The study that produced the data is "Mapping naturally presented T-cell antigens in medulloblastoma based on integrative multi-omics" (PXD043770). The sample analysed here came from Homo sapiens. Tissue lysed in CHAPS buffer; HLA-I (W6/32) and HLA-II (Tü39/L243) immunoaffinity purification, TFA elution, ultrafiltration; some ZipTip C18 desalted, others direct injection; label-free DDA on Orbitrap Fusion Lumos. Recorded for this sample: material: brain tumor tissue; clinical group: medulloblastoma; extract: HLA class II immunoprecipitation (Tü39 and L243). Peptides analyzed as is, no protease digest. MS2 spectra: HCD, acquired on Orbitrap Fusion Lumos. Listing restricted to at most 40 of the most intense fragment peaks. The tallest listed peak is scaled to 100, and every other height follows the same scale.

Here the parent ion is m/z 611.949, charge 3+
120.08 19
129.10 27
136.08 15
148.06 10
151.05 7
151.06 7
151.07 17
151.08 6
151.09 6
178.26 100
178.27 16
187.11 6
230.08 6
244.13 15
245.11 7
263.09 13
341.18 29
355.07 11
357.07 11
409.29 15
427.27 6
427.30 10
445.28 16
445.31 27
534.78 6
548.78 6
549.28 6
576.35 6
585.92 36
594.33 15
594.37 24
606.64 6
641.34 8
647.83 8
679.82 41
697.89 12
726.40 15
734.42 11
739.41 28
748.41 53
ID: RDTKTYM[+15.9949]LAFDVNDE [strong, 90%]
Modifications: oxidation on M7
Elemental formula: C78H120N20O29S
Calculated mass: 1832.8251 Da
Matched intensity: 16%
Bonds covered: 4 of 14
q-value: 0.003
Protein: Alpha-1-acid glycoprotein 1 (ORM1, P02763)
Protein positions: 123-137
Measured neutral mass: 1832.825 Da
Fragment ions: 679.82: b11++, 120.08: F immonium, 136.08: Y immonium, 263.09: y2+, 148.06: y1+, 549.28: b9++ isotope, 548.78: b9++